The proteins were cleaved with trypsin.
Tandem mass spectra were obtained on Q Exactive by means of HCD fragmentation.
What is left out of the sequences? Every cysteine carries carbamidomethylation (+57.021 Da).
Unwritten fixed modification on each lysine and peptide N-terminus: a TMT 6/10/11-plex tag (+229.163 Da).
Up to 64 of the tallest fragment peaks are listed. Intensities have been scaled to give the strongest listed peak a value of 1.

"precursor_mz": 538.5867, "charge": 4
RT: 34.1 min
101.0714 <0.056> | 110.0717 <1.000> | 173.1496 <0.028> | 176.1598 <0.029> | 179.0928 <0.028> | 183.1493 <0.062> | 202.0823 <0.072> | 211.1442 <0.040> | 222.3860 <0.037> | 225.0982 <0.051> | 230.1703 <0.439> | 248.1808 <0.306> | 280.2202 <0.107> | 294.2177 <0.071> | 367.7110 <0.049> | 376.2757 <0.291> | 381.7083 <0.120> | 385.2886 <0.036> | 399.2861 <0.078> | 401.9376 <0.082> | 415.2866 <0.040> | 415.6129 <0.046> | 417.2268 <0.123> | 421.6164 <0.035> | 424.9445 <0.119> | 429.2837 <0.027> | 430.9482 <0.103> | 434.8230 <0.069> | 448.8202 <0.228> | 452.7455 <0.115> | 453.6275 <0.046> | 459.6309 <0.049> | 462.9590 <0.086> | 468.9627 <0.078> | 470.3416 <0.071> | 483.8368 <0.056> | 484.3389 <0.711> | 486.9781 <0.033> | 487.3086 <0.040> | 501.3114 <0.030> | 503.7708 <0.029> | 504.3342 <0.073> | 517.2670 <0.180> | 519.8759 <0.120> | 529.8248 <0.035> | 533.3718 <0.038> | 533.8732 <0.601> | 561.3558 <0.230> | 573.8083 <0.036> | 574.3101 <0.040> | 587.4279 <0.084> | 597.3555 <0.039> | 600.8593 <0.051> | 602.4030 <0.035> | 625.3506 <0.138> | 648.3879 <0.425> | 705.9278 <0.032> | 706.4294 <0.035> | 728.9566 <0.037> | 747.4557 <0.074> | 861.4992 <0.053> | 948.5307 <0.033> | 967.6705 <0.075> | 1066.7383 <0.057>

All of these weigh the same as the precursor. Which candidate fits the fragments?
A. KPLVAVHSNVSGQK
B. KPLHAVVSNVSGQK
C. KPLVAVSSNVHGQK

Best fit: A
A count of matched b and y ions gives 19 for A, 14 for B and 11 for C.

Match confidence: firm
Assigned peaks: Imm-Q = 101.0714 | Imm-H = 110.0717 | internal PL-CO = 183.1493 | internal SN = 202.0823 | internal PL = 211.1442 | internal HS = 225.0982 | whole tag = 230.1703 | b1++ = 294.2177 | y1 = 376.2757 | b3++ = 399.2861 | b7+++ = 401.9376 | b8+++ = 430.9482 | b4++ = 448.8202 | b9+++ = 468.9627 | b5++ = 484.3389 | y2-NH3 = 487.3086 | y2 = 504.3342 | b6++ = 533.8732 | y3 = 561.3558 | b1 = 587.4279 | b7++ = 602.4030 | y4 = 648.3879 | y5 = 747.4557 | y6 = 861.4992 | y7 = 948.5307 | b5 = 967.6705 | b6 = 1066.7383